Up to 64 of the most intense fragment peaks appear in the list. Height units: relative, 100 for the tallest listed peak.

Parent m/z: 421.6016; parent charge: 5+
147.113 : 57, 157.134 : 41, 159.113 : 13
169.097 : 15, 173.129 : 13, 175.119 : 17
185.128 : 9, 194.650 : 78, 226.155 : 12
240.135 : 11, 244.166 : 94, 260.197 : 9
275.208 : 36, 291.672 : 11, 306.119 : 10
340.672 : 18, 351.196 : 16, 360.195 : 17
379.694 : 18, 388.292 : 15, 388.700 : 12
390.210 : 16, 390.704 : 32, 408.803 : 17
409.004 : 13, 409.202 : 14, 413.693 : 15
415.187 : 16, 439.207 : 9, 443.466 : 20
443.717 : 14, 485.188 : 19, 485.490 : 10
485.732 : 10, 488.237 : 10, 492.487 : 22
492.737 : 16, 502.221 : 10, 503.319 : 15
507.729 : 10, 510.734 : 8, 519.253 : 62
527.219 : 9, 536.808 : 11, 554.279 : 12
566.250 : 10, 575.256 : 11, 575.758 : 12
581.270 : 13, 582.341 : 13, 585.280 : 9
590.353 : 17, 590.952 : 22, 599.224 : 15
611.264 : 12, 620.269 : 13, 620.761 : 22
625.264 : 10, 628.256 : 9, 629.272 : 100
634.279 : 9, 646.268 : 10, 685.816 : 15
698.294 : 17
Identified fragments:
mz,ion
194.650,y3 2+
147.113,y1
275.208,y2
590.952,y14 3+
408.803,precursor-CH4SO 5+
590.353,y5
351.196,y6-NH3 2+
388.292,y3
503.319,y4
409.202,precursor-CH4SO 5+ 13C2
409.004,precursor-CH4SO 5+ 13C
Proposed peptides:
- M[Oxidation]SVYEKHHENDQSDIKK | fairly high, 90%
Mods: oxidation on M1
Monoisotopic mass: 2102.9691 Da
Mass error: +1.2 ppm
Share of listed intensity explained: 24%
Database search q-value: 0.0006
Protein's organism: Saccharomyces cerevisiae
Order not shown by the fragments: M1-V3, Y4-Q12

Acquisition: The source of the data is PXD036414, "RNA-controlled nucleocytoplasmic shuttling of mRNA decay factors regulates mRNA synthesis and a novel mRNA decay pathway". Sampled organism(s): Saccharomyces cerevisiae. FLAG-tagged Xrn1 interactome affinity purified from yeast, separated by SDS-PAGE, in-gel trypsin digestion, LC-MS/MS on Q Exactive. The sample: treatment: anti-FLAG pull-down (bait Xrn1-FLAG); extract: SDS-PAGE in-gel tryptic digest. Enzyme: trypsin. Spectra from Q Exactive, fragmentation method HCD.